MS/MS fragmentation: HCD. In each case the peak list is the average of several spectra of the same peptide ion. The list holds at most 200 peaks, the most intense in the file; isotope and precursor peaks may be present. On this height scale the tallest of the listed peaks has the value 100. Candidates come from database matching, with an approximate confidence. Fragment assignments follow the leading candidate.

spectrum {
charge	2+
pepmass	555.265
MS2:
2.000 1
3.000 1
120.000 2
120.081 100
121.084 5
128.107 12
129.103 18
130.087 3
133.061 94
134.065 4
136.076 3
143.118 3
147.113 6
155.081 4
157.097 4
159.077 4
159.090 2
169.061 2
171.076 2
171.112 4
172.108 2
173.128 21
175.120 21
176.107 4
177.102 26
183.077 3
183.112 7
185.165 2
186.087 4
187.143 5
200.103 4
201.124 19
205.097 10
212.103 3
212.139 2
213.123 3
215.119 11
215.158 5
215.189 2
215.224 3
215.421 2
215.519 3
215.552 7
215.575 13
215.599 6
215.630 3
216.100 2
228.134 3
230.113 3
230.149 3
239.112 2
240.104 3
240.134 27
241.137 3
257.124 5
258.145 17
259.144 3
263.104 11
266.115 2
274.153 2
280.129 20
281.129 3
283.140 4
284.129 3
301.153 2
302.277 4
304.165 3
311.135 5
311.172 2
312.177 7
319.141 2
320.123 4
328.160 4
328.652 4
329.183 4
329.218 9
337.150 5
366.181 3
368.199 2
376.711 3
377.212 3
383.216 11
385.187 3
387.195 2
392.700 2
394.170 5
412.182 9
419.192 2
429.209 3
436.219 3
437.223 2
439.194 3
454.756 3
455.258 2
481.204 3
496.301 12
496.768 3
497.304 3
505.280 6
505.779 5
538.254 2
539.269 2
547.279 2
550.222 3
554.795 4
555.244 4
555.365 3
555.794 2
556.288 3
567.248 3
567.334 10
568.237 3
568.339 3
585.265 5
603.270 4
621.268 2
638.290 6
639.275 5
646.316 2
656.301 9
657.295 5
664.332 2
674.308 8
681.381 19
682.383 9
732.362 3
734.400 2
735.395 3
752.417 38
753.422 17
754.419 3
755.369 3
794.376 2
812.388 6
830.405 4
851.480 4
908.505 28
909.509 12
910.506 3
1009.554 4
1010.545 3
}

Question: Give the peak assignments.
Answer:
133.061 → y1 +N
280.129 → y2 +F
337.150 → y3 +G
436.219 → y4 +V
200.103 → b2 +QA
257.124 → b3 +G
328.160 → b4 +A
429.209 → b5 +T
603.270 → b7 +SS
674.308 → b8 +A
830.405 → b10 +VG
263.104 → y2-17
319.141 → y3-18
320.123 → y3-17
419.192 → y4-17
183.077 → b2-17
239.112 → b3-18
311.135 → b4-17
412.182 → b5-17
585.265 → b7-18
656.301 → b8-18
755.369 → b9-18
812.388 → b10-18
172.108 → a2
646.316 → a8
212.103 → internal GAT-18
228.134 → internal AVG
230.113 → internal GAT
240.134 → internal SAV-18
258.145 → internal SAV
301.153 → internal AGAT
304.165 → internal VGF
120.081 → F immonium
121.084 → F immonium iso1
134.065 → y1 iso1
241.137 → internal SAV-18 iso1
259.144 → internal SAV iso1
281.129 → y2 iso1
437.223 → y4 iso1
657.295 → b8-18 iso1

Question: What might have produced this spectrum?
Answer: QAGATSSAVGFN, firm

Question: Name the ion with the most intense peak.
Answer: m/z 120.081 corresponds to F immonium, i.e. the immonium ion of phenylalanine.